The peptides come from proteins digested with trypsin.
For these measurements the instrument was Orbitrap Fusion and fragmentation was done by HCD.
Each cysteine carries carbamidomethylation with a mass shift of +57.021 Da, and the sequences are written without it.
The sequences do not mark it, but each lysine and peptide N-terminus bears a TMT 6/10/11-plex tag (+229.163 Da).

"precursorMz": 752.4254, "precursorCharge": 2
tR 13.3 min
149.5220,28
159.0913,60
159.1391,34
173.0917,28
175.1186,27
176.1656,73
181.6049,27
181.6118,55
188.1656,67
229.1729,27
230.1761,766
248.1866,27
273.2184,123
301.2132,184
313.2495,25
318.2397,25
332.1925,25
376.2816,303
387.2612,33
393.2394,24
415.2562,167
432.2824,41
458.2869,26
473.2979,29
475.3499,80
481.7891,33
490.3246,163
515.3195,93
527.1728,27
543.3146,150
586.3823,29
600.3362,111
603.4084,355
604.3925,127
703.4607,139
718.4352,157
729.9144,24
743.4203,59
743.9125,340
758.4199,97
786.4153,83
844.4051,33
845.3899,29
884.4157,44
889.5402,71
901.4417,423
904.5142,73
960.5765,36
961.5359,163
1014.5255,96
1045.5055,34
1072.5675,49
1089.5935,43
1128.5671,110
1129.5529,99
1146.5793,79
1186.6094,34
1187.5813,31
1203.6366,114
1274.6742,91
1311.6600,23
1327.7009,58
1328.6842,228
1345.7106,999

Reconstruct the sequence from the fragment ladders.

Neutral precursor mass: 1502.836 Da, from m/z 752.4254 at charge 2+.

y ladder as read from the C-terminus, with water plus a proton (19.018) as the base:
y1 376.2816: +357.2638 = K(+229.16)
y2 490.3246: +114.0430 = N
y3 603.4084: +113.0838 = L/I
y4 718.4352: +115.0268 = D
y5 904.5142: +186.0790 = W
y6 961.5359: +57.0217 = G
y7 1089.5935: +128.0576 = Q
y8 1203.6366: +114.0431 = N
What is left from the last y ion to MH+: 300.21 = A with the terminal +229.16

b fragments, read from the N-terminus, starting with one proton (1.007):
b1 301.2132: +300.2059 = A with the terminal +229.16
b2 415.2562: +114.0430 = N
b3 543.3146: +128.0584 = Q
b4 600.3362: +57.0216 = G
b5 786.4153: +186.0791 = W
b6 901.4417: +115.0264 = D
b7 1014.5255: +113.0838 = L/I
b8 1128.5671: +114.0416 = N
Going from the last b ion to the whole peptide (MH+ minus water): 357.27 = K(+229.16)

The matched peptide reads ANQGWDLNK and has a calculated mass of 1502.825 Da. Note that the steps do not separate L from I.

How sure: 0.99
Ions assigned: 159.0913: Imm-W; 273.2184: a1; 301.2132: b1; 376.2816: y1; 387.2612: a2; 415.2562: b2; 473.2979: y2-17; 490.3246: y2; 515.3195: a3; 543.3146: b3; 586.3823: y3-17; 600.3362: b4; 603.4084: y3; 718.4352: y4; 743.4203: p-18^2+; 743.9125: p-17^2+; 758.4199: a5; 786.4153: b5; 884.4157: b6-17; 901.4417: b6; 904.5142: y5; 961.5359: y6; 1014.5255: b7; 1072.5675: y7-17; 1089.5935: y7; 1128.5671: b8; 1186.6094: y8-17; 1203.6366: y8